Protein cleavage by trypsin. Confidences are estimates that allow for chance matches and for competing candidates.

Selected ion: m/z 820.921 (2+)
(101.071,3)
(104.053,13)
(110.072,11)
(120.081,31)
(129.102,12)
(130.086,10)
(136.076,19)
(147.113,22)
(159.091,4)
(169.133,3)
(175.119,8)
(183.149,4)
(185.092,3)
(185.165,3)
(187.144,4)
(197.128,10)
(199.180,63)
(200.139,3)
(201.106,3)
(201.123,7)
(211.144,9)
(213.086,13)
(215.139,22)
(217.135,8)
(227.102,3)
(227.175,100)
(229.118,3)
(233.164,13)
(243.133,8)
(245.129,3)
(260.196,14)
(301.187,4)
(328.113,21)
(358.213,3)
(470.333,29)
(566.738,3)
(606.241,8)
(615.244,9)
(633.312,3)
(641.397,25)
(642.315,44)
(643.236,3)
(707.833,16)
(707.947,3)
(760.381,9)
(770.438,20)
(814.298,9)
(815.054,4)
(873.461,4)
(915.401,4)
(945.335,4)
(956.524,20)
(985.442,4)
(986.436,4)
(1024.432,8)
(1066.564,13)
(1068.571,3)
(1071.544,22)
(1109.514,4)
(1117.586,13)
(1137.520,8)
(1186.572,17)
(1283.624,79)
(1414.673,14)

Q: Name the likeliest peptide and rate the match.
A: ILMPDDWEGNPLLK (99%)

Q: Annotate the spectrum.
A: 147.113 -> y1 | 260.196 -> y2 | 470.333 -> y4 | 641.397 -> y6 | 770.438 -> y7 | 956.524 -> y8 | 1071.544 -> y9 | 1186.572 -> y10 | 1283.624 -> y11 | 642.315 -> y11^2 | 1414.673 -> y12 | 707.833 -> y12^2 | 227.175 -> b2 | 358.213 -> b3 | 129.102 -> y1-H2O | 130.086 -> y1-NH3 | 633.312 -> y11-H2O^2 | 199.180 -> a2 | 183.149 -> int. PL-CO | 185.092 -> int. PD-CO | 211.144 -> int. PL | 213.086 -> int. PD | 328.113 -> int. PDD | 643.236 -> int. PDDWE | 104.053 -> imm M | 159.091 -> imm W

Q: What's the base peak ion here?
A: m/z 227.175 = b2; the first 2 residues (IL), charge 1+.

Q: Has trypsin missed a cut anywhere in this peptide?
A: None.